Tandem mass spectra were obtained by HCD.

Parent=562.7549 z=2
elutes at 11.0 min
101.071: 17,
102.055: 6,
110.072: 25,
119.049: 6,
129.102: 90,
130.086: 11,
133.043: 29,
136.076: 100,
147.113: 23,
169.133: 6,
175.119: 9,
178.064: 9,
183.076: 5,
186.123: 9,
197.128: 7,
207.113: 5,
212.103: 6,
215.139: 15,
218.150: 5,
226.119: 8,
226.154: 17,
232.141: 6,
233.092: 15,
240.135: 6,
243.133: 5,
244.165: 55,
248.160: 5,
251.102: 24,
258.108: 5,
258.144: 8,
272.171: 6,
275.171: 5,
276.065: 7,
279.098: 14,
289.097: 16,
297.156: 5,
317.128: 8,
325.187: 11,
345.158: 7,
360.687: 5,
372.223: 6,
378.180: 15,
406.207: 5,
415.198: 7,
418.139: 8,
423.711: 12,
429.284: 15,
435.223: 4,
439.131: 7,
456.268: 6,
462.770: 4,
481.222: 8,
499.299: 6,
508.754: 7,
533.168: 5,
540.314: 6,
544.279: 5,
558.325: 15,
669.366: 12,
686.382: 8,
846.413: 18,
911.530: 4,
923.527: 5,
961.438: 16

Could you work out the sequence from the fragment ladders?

Precursor: m/z 562.7549; charge: 2+; neutral mass: 1123.495 Da.

y series, C-terminal end first, starting from the mass of water plus a proton (19.018):
y1 147.113: +128.095 = K
y2 244.165: +97.052 = P
y4 429.284: +185.119 = a gap that may be G + K (this step gives no order)
y5 558.325: +129.041 = E
y6 686.382: +128.057 = Q
y7 846.413: +160.031 = C(+57.02)
y8 961.438: +115.025 = D
Subtract the last y ion from the whole peptide (MH+): 163.06 = Y

b ladder from the N-terminus, baseline proton = 1.007:
b2 279.098: +278.091 = a gap that may be D + Y, or F + M, or M + M(+15.99) (this step gives no order)
b3 439.131: +160.033 = C(+57.02)

From these steps alone: YDC[Carbamidomethyl]QE<gap 185.119>PK.

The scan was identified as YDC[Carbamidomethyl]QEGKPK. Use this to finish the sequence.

185.119: GK, 185.116 by calculation
Its calculated mass is 1123.497 Da, and the precursor gives 1123.495.

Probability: 0.99
Marked peaks: 136.076 = immonium Y | 129.102 = y1-18 | 244.165 = y2 | 133.043 = immonium C(cam) | 251.102 = a2 | 147.113 = y1 | 846.413 = y7 | 101.071 = immonium Q | 226.154 = y2-18 | 289.097 = int. C[Carbamidomethyl]Q | 961.438 = y8 | 558.325 = y5 | 429.284 = y4 | 279.098 = b2 | 423.711 = y7^2 | 130.086 = y1-17 | 186.123 = int. GK | 418.139 = int. C[Carbamidomethyl]QE | 686.382 = y6 | 481.222 = y8^2 | 415.198 = y7-17^2 | 276.065 = int. DC[Carbamidomethyl] | 439.131 = b3 | 540.314 = y5-18 | 102.055 = immonium E | 258.108 = int. QE | 533.168 = int. DC[Carbamidomethyl]QE